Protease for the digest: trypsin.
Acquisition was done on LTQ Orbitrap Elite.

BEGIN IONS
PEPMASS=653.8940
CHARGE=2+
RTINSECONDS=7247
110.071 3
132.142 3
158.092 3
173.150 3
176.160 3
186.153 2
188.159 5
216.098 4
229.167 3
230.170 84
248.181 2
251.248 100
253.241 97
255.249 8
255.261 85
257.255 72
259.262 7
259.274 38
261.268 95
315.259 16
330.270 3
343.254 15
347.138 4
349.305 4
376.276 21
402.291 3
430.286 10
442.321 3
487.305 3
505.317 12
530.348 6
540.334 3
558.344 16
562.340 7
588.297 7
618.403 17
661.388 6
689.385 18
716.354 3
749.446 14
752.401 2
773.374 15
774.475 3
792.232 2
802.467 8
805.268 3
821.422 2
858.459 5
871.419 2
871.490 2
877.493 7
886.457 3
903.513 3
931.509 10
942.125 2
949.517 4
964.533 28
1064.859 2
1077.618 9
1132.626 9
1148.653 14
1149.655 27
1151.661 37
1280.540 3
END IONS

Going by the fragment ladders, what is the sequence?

The precursor, m/z 653.8940 with charge state 2+, has neutral mass 1305.773 Da.

The y-ion series, read from the C-terminus, with a start of 19.018 (water plus a proton):
y1 376.276: +357.258 = K(+229.16)
y2 505.317: +129.041 = E
y3 618.403: +113.086 = L/I
y4 749.446: +131.043 = M
y5 877.493: +128.047 = Q
y6 964.533: +87.040 = S
From the last y ion to the whole peptide (MH+): 342.25 = L/I with the terminal +229.16

The b series goes from the N-terminus, and its starting value is a proton (1.007):
b1 343.254: +342.247 = L/I with the terminal +229.16
b2 430.286: +87.032 = S
b3 558.344: +128.058 = Q
b4 689.385: +131.041 = M
b5 802.467: +113.082 = L/I
b6 931.509: +129.042 = E
Last b ion to MH+ minus water: 357.26 = K(+229.16)

We match the spectrum to [TMT6plex]-ISQMLEK[TMT6plex], calculated mass 1305.773 Da. The steps do not tell L from I, so the letters chosen there are not shown by the ladders.

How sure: 99%
Ions assigned:
230.170: whole tag
964.533: y6
376.276: y1
689.385: b4
618.403: y3
315.259: a1
558.344: b3
343.254: b1
749.446: y4
505.317: y2
931.509: b6
430.286: b2
802.467: b5
877.493: y5
661.388: a4
530.348: a3
347.138: internal-SQM
402.291: a2
774.475: a5
903.513: a6
487.305: y2-H2O
540.334: b3-H2O